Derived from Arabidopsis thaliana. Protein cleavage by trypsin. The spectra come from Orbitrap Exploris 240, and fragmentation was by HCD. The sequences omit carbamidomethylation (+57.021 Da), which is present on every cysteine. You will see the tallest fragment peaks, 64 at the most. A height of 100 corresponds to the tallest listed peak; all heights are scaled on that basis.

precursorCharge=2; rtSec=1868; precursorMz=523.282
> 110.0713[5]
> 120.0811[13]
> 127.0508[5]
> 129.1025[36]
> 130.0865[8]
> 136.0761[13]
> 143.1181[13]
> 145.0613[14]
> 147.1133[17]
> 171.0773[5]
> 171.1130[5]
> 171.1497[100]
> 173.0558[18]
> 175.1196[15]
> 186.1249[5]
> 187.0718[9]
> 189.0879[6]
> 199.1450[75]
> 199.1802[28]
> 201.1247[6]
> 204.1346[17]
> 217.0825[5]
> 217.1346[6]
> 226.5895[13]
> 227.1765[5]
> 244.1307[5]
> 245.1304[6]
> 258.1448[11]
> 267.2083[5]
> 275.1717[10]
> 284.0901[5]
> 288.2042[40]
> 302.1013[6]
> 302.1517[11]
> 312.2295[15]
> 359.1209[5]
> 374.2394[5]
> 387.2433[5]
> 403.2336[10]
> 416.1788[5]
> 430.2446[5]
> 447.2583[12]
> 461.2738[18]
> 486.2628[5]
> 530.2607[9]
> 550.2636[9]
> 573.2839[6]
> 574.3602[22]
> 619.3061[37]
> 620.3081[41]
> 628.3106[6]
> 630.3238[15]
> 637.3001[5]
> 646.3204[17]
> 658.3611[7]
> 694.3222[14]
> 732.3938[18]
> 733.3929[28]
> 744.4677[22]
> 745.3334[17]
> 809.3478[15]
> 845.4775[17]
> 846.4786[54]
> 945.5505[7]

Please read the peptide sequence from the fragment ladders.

The neutral mass is 1044.549 Da for the 2+ precursor at m/z 523.282.

The y ladder begins at 19.018 (water plus a proton) and is read from the C-terminus:
y1 147.1133: +128.0955 = K
y2 275.1717: +128.0584 = Q
y3 374.2394: +99.0677 = V
y4 461.2738: +87.0344 = S
y5 574.3602: +113.0864 = L/I
y7 744.4677: +170.1075 = possibly A + V, or G + L/I (order not shown)
Step from the last y ion to MH+: 301.09 = possibly D + W (order not shown)

b fragments, read from the N-terminus, starting with one proton (1.007):
b2 173.0558: +172.0485 = possibly D + G (order not shown)
b3 302.1013: +129.0455 = E
b4 359.1209: +57.0196 = G

From b 359.1209, y 574.3602 and the neutral mass: 113.08 = L/I

What the steps support is <gap 172.0485>EGLLSVQK; they leave the rest open. Leu and Ile weigh the same, so both are written L.

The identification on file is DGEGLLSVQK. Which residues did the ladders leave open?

172.0485 = DG (calculated 172.048)
Its calculated mass is 1044.545 Da, and the precursor gives 1044.549.

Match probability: 99%
Ions assigned: 129.1025: y1-H2O; 130.0865: y1-NH3; 145.0613: a2; 147.1133: y1; 173.0558: b2; 258.1448: y2-NH3; 275.1717: y2; 284.0901: b3-H2O; 302.1013: b3; 359.1209: b4; 374.2394: y3; 461.2738: y4; 574.3602: y5; 744.4677: y7